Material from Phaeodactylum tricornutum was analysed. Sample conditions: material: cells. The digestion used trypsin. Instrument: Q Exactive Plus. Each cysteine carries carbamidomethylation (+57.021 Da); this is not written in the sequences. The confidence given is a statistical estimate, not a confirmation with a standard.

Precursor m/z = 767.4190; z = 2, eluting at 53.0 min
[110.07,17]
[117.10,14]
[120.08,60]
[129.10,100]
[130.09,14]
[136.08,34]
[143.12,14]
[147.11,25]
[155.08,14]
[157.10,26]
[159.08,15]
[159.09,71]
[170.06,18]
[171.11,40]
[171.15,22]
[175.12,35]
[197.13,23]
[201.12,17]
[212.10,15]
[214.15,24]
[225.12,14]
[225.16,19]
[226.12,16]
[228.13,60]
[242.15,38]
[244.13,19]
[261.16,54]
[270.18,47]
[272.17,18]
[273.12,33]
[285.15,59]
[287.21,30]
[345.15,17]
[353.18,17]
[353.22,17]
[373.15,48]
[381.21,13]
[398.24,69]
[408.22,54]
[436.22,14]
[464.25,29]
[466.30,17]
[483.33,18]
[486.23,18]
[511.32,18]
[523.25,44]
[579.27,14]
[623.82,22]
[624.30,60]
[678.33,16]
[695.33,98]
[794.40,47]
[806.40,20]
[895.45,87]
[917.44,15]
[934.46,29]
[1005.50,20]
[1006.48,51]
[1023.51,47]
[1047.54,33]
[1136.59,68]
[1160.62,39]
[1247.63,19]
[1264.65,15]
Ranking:
1. LGVQLQTVATDFNK (prob. 0.99)
Chemical formula: C68H112N18O22 | Calculated mass: 1532.8199 Da | Explained intensity: 64% | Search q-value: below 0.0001 | Protein: Proteasome subunit beta (PHATRDRAFT_30003, B7G8Z3) | Position in protein: 28-41 | Organism: Phaeodactylum tricornutum | Measured neutral mass: 1532.823 Da
Identified fragments:
120.08 → imm F
129.10 → y1-18
130.09 → y1-17
143.12 → a2
147.11 → y1
157.10 → int(GV)
171.11 → b2
201.12 → int(TV)
214.15 → int(QL-28)
228.13 → int(VQ)
242.15 → int(QL)
244.13 → y2-17
261.16 → y2
270.18 → b3
285.15 → int(GVQ)
381.21 → b4-17
398.24 → b4
408.22 → y3
483.33 → a5
511.32 → b5
523.25 → y4
623.82 → y11-18^2
624.30 → y5
695.33 → y6
794.40 → y7
895.45 → y8
1005.50 → y9-18
1006.48 → y9-17
1023.51 → y9
1136.59 → y10
1247.63 → y11-17
1264.65 → y11